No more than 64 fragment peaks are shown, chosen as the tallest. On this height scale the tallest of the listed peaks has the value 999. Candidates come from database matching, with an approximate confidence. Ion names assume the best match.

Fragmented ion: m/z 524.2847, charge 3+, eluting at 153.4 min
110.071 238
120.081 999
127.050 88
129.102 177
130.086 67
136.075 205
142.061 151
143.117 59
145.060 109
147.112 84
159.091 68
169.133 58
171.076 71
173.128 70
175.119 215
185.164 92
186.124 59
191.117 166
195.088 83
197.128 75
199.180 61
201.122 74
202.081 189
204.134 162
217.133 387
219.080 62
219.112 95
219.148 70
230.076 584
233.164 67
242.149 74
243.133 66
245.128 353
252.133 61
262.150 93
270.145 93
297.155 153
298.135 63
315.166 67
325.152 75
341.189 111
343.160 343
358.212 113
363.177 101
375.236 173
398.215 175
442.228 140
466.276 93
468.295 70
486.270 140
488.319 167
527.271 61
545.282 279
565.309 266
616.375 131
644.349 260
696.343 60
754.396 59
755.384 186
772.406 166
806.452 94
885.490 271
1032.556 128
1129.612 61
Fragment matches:
110.071  immonium H
120.081  immonium F
129.102  y1-H2O
130.086  y1-NH3
145.060  a1
147.112  y1
169.133  internal VP-CO
186.124  y2-H2O
195.088  internal GH
197.128  internal VP
202.081  a2
204.134  y2
217.133  internal PF-CO
230.076  b2
242.149  internal LQ
245.128  internal PF
315.166  a3
325.152  b3-H2O
341.189  y3
343.160  b3
358.212  internal PFL
398.215  y4
442.228  b4
486.270  internal PFLQ
545.282  y5
565.309  y10++
644.349  y6
755.384  y7-NH3
772.406  y7
885.490  y8
1032.556  y9
1129.612  y10
Match: (+57.02)-DGIVPFLQVFGHGK [more likely than not]; or D(+57.02)GIVPFLQVFGHGK [less likely]
These differ only in where the modification sits.

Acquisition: Source organism: Mus musculus. The proteins underwent trypsin digestion. Fragment spectra were generated by HCD and measured on Q Exactive Plus.